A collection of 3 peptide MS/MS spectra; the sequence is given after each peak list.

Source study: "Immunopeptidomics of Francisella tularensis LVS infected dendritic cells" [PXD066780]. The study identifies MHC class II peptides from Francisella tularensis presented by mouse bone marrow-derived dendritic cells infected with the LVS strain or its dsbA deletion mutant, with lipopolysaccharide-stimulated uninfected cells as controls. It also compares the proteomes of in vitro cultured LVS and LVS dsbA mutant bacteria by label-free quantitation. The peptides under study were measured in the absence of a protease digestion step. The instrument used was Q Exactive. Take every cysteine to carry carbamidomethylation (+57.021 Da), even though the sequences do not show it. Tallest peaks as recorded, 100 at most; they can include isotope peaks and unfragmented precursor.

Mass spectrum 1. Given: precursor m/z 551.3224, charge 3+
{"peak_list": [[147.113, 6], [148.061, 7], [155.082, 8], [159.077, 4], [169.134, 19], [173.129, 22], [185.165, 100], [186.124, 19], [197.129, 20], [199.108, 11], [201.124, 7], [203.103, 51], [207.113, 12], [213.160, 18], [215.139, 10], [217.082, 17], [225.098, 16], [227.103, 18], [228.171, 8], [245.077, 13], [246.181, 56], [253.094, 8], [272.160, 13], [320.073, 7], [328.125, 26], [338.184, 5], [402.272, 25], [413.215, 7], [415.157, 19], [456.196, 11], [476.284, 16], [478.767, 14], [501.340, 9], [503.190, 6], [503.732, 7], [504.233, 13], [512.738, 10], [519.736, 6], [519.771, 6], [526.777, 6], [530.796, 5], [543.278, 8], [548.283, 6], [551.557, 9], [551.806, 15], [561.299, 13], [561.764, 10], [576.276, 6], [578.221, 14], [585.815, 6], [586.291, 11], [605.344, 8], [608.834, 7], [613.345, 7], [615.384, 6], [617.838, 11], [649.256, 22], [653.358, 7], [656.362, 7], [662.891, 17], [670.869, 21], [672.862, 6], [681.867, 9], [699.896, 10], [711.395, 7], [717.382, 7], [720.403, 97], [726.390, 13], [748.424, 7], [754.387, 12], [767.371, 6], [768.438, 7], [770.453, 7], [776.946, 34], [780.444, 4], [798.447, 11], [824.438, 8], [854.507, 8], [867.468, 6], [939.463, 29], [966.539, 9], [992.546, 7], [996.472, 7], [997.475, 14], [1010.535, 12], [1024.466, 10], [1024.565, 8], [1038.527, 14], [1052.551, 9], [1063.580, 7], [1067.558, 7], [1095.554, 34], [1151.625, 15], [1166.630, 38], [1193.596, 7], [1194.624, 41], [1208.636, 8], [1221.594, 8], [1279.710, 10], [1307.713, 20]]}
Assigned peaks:
- y2, 246.18
- y3++, 173.13
- y4, 402.27
- y5, 501.34
- y6, 615.38
- y9, 854.51
- y14++, 662.89
- y15++, 720.40
- y16++, 776.95
- b2, 213.16
- b8, 798.45
- b10, 966.54
- b12, 1151.63
- b14, 1307.71
- y2-H2O, 228.17
- y15-H2O++, 711.40
- y16-NH3++, 768.44
- b8-H2O, 780.44
- a2, 185.17
- a8, 770.45
- a14, 1279.71
Best match: VLDAVRGSPAANVGVKV
Reliability: 0.99
Theoretical neutral mass: 1650.9417 Da | Matched intensity: 34% | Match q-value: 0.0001 | Neutral mass: 1650.945 Da | Order not shown by the fragments: A4-S8, P9-A10, K16-V17

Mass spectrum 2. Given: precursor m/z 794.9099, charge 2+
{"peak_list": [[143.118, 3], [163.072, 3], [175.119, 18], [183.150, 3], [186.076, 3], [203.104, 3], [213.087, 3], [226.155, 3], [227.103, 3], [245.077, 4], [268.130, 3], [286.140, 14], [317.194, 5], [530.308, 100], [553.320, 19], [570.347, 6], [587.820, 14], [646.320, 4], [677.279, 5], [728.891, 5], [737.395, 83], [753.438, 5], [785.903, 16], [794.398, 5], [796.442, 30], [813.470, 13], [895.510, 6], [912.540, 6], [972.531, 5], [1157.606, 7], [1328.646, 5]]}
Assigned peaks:
- y1, 175.12
- y3, 317.19
- y5, 570.35
- y8, 813.47
- y9, 912.54
- y10++, 530.31
- y11++, 587.82
- y14++, 737.40
- b3, 286.14
- b6, 677.28
- y5-NH3, 553.32
- y9-NH3, 895.51
- y11-NH3, 1157.61
- b3-H2O, 268.13
- p-H2O++, 785.90
- int. ED, 245.08
Best match: DGIEDFVSGVPRAAR
Reliability: 0.99
Theoretical neutral mass: 1587.8005 Da | Matched intensity: 79% | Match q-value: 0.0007 | Neutral mass: 1587.805 Da | Order not shown by the fragments: G2-I3, S8-V10, P11-R12

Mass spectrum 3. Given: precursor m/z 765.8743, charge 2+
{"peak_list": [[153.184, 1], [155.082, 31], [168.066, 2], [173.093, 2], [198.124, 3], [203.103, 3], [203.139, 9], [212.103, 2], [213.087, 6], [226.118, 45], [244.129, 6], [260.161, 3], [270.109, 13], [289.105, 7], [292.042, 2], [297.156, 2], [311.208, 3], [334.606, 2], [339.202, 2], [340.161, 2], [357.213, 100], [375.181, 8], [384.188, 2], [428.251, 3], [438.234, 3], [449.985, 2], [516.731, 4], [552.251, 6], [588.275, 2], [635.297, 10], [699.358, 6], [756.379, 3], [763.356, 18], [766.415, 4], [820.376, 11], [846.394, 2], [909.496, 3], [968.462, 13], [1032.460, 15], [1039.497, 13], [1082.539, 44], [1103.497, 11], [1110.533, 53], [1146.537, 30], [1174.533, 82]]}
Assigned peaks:
- y2, 203.14
- y3, 260.16
- y4, 357.21
- y5, 428.25
- b3, 375.18
- b5, 635.30
- b6, 763.36
- b7, 820.38
- b9, 1032.46
- b9++, 516.73
- b10, 1103.50
- b10++, 552.25
- b11, 1174.53
- y4-H2O, 339.20
- b6-CH4SO, 699.36
- b7-CH4SO, 756.38
- b9-CH4SO, 968.46
- b10-CH4SO, 1039.50
- b11-CH4SO, 1110.53
- a11, 1146.54
- int. GP, 155.08
- int. PD, 213.09
- int. APG, 226.12
- int. GPD, 270.11
- int. AAPG, 297.16
Best match: RM[Oxidation]APYQGPDAAPGAL
Reliability: 0.99
Theoretical neutral mass: 1529.7297 Da | Matched intensity: 84% | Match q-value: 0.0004 | Neutral mass: 1529.734 Da | Order not shown by the fragments: R1-A3, P4-Y5, P8-D9, A14-L15